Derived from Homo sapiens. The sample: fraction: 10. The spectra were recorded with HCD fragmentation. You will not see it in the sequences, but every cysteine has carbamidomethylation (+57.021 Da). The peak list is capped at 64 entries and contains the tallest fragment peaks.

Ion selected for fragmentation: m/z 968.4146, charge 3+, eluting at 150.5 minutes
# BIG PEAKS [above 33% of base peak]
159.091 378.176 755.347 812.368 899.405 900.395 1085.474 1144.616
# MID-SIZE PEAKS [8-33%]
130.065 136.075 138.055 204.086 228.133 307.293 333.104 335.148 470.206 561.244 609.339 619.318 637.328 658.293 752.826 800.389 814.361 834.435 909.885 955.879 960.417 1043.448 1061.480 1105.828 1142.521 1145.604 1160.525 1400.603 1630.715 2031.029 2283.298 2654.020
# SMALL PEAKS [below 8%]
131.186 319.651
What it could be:
* IGEHSIYCTVNNDEGEWSGPPPECR [0.99]
Mods: only the fixed ones
Elemental formula: C122H179N35O44S2
Monoisotopic mass: 2902.2287 Da
Precursor error: -2.3 ppm
From protein: Complement decay-accelerating factor (CD55, P08174)
Location: 260-284
Protein's organism: Homo sapiens
Neutral mass: 2902.222 Da
Residues the ladder does not order: I1-I6, N11-D13, E14-E16, P22-E23, C24-R25
Marked peaks:
y8 899.405
y7 812.368
y6 755.347
y6^2+ 378.176
y9 1085.474
imm. W 159.091
y5 658.293
y4 561.244
b10-18 1142.521
y2 335.148
b9-18 1043.448
b6-18 619.318
imm. Y 136.075
b8 960.417
b10 1160.525
b7 800.389
y12 1400.603
b9 1061.480
b6 637.328
b16^2+ 909.885